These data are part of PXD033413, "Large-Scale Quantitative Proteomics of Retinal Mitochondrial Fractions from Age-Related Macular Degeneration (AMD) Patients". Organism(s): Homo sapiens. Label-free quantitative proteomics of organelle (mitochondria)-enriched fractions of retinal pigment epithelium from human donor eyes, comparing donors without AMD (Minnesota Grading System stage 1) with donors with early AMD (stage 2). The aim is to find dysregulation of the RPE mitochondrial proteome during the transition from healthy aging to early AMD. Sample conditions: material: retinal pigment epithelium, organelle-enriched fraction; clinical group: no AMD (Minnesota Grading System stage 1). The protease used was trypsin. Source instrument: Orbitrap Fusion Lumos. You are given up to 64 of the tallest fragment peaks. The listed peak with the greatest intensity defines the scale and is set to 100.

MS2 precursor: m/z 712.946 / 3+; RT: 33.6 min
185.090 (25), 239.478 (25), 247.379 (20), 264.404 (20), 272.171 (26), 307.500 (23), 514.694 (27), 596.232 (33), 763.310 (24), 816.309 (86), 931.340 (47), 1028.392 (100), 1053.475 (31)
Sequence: VKC[+57.0215]DMEVSC[+57.0215]PDGYTC[+57.0215]C[+57.0215]R
Reliability: highly likely, 90%
Lower-ranked matches: none close
Molecular formula: C83H133N25O31S5 | Backbone bonds with an ion: 5 of 16 | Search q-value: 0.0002 | Protein's organism: Homo sapiens | Precursor neutral mass: 2135.816 Da | Termini: one end was not made by the enzyme
Assignments:
596.23,y4
816.31,y6
931.34,y7
1028.39,y8
514.69,y8^2
763.31,b6